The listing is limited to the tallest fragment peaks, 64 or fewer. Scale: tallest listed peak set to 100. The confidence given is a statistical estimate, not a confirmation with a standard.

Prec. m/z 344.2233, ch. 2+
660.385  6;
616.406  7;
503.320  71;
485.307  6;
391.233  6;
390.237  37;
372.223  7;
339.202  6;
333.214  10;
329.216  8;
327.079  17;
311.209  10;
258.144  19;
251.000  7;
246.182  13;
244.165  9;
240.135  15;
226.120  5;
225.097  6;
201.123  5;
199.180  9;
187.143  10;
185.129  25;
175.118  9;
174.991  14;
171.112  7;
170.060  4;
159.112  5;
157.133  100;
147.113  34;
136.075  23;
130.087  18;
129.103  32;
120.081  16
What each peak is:
* 147.113 = y1 +K
* 246.182 = y2 +V
* 333.214 = y3 +S
* 390.237 = y4 +G
* 503.320 = y5 +L
* 616.406 = y6 +L
* 185.129 = b2 +AL
* 129.103 = y1-H2O
* 130.087 = y1-NH3
* 372.223 = y4-H2O
* 485.307 = y5-H2O
* 157.133 = a2
* 171.112 = internal-LG
* 240.135 = internal-LGS-H2O
* 258.144 = internal-LGS
Candidates, best first:
  ALLGSVK, 0.99
Calculated mass: 686.4327 Da | Precursor mass error: -0.9 ppm | Share of listed intensity explained: 70% | From protein: 116 kDa U5 small nuclear ribonucleoprotein component (Eftud2, F1LM66) | Protein's organism: Rattus norvegicus | Order not fixed by the main ion series: none

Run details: The sample was obtained from Rattus norvegicus. The sample: material: neonatal cardiomyocyte and sympathetic neuron co-culture cells; treatment: co-culture with sympathetic stellate neurons. Proteolysis was carried out with trypsin. Recorded on Q Exactive.